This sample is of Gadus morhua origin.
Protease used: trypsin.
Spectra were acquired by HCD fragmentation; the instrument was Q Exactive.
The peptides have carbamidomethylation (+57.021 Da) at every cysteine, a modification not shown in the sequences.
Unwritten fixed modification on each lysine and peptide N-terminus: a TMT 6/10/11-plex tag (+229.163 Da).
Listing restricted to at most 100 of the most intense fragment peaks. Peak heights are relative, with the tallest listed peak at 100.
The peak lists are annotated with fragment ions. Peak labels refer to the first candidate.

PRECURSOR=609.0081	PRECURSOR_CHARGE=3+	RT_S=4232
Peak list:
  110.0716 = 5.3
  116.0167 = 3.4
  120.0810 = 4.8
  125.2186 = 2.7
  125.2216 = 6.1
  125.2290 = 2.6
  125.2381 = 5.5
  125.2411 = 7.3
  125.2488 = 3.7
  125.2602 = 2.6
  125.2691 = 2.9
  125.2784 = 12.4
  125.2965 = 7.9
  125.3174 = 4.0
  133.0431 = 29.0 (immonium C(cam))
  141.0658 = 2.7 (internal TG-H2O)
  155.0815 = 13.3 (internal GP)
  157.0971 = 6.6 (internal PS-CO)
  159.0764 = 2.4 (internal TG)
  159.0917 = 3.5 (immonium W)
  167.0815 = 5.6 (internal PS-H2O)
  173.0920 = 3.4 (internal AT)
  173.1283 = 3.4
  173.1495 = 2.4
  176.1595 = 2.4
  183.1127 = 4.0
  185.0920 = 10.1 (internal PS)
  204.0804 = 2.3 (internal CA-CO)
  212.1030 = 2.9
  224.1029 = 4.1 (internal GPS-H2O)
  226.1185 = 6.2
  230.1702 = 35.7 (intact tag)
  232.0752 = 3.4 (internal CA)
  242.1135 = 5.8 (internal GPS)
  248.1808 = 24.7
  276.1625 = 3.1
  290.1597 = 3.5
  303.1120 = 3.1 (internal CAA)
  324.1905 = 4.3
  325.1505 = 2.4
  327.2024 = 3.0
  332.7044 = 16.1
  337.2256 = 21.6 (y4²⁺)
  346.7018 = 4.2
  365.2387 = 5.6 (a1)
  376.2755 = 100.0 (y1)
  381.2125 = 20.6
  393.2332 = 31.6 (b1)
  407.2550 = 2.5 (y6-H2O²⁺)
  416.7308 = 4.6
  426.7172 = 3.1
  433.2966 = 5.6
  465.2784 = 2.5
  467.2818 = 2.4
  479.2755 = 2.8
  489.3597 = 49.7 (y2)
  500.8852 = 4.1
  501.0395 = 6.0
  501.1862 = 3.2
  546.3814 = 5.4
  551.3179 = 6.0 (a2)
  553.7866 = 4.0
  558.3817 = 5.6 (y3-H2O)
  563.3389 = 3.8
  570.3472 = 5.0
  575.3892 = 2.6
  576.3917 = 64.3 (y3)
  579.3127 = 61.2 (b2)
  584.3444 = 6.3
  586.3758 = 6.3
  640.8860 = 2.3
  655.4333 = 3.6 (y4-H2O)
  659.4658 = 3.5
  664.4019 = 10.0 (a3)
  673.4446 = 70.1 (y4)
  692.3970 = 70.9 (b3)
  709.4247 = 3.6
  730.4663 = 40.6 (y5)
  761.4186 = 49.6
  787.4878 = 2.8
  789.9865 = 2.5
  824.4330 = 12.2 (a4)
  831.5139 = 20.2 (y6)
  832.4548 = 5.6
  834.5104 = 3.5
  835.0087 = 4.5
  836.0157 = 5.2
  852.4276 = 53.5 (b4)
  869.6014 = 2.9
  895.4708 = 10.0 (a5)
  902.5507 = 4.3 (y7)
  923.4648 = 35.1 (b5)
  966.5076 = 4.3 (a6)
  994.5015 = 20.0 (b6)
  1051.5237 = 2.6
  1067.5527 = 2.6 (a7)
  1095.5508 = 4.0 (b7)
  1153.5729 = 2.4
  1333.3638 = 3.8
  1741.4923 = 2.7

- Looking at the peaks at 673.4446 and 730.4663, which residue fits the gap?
  Gap of 57.0217 observed, consistent with residue mass 57.0215 for glycine (G).

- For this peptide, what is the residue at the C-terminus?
  Lysine (K)

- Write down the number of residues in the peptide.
  A total of 12 residues.

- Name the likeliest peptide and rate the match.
  YWLCAATGPSIK
Conf.: secure
Other contenders: n/a

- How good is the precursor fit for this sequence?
  Theoretical m/z = 609.0076, thus error = +0.8 ppm.